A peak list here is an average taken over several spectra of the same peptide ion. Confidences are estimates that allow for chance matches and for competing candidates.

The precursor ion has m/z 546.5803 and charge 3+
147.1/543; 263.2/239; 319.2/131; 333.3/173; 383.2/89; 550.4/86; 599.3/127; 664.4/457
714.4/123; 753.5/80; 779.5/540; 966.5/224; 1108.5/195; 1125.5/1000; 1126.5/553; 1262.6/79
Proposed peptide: YVLHC[Carbamidomethyl]WDDESSVK
ID confidence: very high
Other possibilities: none found
Matched intensity: 81%
Bonds covered: 7 of 12
Annotation:
147.1/543 <y1>; 263.2/239 <b2>; 319.2/131 <?>; 333.3/173 <y3>; 383.2/89 <?>; 550.4/86 <?>; 599.3/127 <?>; 664.4/457 <y6>
714.4/123 <?>; 753.5/80 <?>; 779.5/540 <y7>; 966.5/224 <?>; 1108.5/195 <y9-NH3>; 1125.5/1000 <y9>; 1126.5/553 <y9 iso1>; 1262.6/79 <y10>

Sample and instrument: The sample was prepared from Zea mays. Ion dissociation was performed by HCD. Expect fragment mass errors of up to 0.5 m/z.